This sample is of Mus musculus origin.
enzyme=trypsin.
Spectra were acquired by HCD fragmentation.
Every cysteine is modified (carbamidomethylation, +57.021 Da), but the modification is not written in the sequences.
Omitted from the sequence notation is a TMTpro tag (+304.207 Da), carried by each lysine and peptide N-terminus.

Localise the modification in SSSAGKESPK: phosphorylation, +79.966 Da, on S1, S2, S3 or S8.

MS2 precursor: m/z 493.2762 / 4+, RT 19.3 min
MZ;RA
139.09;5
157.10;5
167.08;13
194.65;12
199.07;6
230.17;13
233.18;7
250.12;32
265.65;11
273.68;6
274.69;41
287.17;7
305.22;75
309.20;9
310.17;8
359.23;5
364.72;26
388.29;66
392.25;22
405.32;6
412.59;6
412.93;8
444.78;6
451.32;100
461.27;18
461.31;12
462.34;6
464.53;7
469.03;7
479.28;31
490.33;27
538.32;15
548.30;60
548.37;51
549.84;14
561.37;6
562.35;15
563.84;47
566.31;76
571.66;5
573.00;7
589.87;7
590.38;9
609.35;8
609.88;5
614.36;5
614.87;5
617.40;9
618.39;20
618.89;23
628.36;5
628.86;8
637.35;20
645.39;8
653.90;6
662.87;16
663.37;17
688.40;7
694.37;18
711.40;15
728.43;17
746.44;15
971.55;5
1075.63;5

When tested against b6++ at 563.84, b3 at 566.31 and b4 at 637.35, the placement at S8 holds and the placement at S3 does not. Localization to S8 is in line with b2 at 479.28, b6++ at 563.84 and b3 at 566.31; localization to S2 is not. Checked against b2 at 479.28, b6++ at 563.84 and b3 at 566.31: S8 fits, no fit for S1. Modification site S8, peptide SSSAGKES(ph)PK.

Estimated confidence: 0.99
Peak identities: 451.32 -> y1, 548.37 -> y2, 274.69 -> y2++, 392.25 -> b1, 479.28 -> b2, 566.31 -> b3, 637.35 -> b4, 694.37 -> b5, 563.84 -> b6++, 628.36 -> b7++, 617.40 -> y3-H3PO4, 309.20 -> y3-H3PO4++, 746.44 -> y4-H3PO4, 589.87 -> y5-H3PO4++, 618.39 -> y6-H3PO4++, 653.90 -> y7-H3PO4++, 461.27 -> b2-H2O, 548.30 -> b3-H2O, 662.87 -> b8-H3PO4++, 711.40 -> b9-H3PO4++, 538.32 -> a3, 609.35 -> a4, 462.34 -> internal GK-CO, 490.33 -> internal GK, 561.37 -> internal AGK, 562.35 -> internal KE, 305.22 -> intact tag, 590.38 -> y5-H3PO4++ iso1, 618.89 -> y6-H3PO4++ iso1, 663.37 -> b8-H3PO4++ iso1